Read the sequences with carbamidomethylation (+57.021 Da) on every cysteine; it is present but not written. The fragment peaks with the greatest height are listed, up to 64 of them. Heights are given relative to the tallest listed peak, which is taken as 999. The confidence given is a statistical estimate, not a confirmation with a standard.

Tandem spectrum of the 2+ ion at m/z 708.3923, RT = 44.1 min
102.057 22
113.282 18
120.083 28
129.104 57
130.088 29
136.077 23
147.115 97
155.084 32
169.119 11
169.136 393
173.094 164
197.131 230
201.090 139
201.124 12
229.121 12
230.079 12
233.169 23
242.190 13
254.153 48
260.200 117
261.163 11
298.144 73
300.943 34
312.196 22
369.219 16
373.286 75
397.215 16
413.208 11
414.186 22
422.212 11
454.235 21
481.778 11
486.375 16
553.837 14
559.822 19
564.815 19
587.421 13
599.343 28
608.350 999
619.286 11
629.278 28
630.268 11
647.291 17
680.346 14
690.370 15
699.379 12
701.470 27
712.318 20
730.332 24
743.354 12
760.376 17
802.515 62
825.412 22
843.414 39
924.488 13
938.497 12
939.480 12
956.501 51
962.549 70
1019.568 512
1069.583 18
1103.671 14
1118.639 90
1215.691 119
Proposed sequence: AEPVGCTNTIILK 0.99
Elemental formula: C61H106N16O20S | Monoisotopic mass: 1414.7490 Da | Error: +14.9 ppm | Intensity explained: 85% | Bond coverage: 11 of 12 | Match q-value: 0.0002
Peaks accounted for: immonium E (102.057); y1-H2O (129.104); y1-NH3 (130.088); y1 (147.115); internal PV-CO (169.136); a2 (173.094); internal PV (197.131); b2 (201.090); y2-H2O (242.190); internal PVG (254.153); y2 (260.200); b3 (298.144); a4 (369.219); y3 (373.286); b4 (397.215); internal PVGC (414.186); b5 (454.235); y8 2+ (481.778); y4 (486.375); y10 2+ (559.822); y5 (587.421); y11-H2O 2+ (599.343); y11 2+ (608.350); internal PVGCTN (629.278); precursor-H2O 2+ (699.379); y6 (701.470); y7 (802.515); y8 (962.549); y9 (1019.568); y10 (1118.639); y11 (1215.691)

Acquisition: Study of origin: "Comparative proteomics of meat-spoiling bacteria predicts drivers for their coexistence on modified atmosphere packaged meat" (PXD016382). Conditions of this sample: material: bacterial cells; medium: meat simulation medium; time: exponential growth phase. Digestion was done with trypsin. Instrument used: Q Exactive HF-X. Fragmentation used: HCD.